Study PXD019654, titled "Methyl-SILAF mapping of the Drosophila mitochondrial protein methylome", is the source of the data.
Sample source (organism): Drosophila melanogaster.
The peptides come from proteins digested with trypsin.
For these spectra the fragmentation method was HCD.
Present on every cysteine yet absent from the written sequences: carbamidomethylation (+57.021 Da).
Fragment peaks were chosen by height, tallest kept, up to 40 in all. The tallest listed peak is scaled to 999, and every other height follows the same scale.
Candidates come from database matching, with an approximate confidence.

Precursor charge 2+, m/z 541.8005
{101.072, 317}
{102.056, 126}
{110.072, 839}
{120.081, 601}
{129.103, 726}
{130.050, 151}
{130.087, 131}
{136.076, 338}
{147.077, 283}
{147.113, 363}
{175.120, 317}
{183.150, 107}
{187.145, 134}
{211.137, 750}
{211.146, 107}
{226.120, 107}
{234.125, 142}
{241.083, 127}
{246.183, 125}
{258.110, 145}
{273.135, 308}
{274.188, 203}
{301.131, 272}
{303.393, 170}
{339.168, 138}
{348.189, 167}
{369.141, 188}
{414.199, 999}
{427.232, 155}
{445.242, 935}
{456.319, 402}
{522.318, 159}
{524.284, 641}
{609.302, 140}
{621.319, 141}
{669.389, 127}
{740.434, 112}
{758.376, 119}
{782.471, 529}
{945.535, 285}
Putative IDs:
1. HYLFPHLR 98%
Modified residues: none
Monoisotopic mass: 1081.5821 Da
Error: +4.0 ppm
Matched intensity: 31%
Cleavages seen: 5 of 7
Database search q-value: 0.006
Measured neutral mass: 1081.586 Da
Fragment ions: y1 175.120; y4 522.318; y5 669.389; y6 782.471; y7 945.535; b2 301.131; a2 273.135; Imm-H 110.072; Imm-F 120.081; Imm-Y 136.076